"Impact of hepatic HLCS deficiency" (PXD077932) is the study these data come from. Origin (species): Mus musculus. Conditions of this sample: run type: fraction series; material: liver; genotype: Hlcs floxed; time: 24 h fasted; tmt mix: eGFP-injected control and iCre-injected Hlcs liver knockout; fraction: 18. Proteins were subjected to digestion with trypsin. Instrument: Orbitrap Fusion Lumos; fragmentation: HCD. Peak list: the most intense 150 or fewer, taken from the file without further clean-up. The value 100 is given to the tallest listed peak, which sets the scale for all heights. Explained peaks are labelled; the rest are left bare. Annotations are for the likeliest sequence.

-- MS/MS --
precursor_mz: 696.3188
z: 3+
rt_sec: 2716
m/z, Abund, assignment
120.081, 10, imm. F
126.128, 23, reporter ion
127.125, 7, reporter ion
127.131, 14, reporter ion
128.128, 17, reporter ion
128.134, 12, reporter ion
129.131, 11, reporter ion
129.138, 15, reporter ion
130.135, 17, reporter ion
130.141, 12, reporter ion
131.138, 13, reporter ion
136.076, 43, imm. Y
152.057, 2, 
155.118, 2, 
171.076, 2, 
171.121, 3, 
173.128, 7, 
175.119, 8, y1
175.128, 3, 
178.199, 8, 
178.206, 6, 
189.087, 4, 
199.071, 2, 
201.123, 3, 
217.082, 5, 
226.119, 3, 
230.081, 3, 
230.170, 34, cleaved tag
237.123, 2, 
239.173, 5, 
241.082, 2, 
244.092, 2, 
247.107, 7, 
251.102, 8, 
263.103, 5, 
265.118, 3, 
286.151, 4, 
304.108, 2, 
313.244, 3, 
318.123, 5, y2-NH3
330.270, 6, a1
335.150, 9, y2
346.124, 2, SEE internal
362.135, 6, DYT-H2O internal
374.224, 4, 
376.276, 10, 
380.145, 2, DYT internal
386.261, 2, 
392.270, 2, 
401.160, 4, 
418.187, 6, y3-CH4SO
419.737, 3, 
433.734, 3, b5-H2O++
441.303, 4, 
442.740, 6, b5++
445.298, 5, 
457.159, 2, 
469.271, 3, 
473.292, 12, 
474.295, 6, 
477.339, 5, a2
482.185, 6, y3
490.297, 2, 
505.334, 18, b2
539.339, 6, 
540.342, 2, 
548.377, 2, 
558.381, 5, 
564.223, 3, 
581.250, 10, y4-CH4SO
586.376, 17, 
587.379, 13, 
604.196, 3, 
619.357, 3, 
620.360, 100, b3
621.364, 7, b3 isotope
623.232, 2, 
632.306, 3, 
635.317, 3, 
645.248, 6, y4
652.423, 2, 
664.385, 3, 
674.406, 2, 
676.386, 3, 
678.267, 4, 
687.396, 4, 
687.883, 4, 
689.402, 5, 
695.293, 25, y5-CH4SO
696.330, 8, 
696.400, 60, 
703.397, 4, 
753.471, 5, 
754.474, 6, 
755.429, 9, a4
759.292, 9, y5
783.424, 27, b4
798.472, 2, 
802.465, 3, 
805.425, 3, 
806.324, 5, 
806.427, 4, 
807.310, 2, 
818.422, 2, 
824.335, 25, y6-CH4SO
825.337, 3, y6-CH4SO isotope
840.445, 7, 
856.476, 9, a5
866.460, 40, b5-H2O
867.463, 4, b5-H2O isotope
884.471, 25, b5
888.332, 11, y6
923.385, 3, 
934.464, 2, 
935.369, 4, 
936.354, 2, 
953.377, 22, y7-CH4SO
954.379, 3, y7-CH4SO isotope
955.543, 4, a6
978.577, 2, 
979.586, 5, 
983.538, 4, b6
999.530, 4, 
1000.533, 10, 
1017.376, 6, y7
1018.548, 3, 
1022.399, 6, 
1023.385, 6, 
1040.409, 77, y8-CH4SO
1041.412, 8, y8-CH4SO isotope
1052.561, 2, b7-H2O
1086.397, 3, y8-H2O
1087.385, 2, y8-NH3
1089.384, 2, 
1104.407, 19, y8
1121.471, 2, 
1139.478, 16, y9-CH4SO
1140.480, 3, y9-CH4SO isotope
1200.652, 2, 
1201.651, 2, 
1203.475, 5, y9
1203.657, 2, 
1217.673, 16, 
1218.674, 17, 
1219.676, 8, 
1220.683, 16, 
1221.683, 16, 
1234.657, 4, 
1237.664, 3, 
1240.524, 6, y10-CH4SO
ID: K[TMT6plex]FDYTVSEENYM[Oxidation]C[Carbamidomethyl]R [0.99]
Theoretical neutral mass: 2085.9339 Da | Matched intensity: 62% | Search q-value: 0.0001 | Source protein: Glucosamine 6-phosphate N-acetyltransferase (Gnpnat1, Q9JK38) | Protein positions: 167-180 | Observed mass: 2085.935 Da | Order not shown by the fragments: K1-F2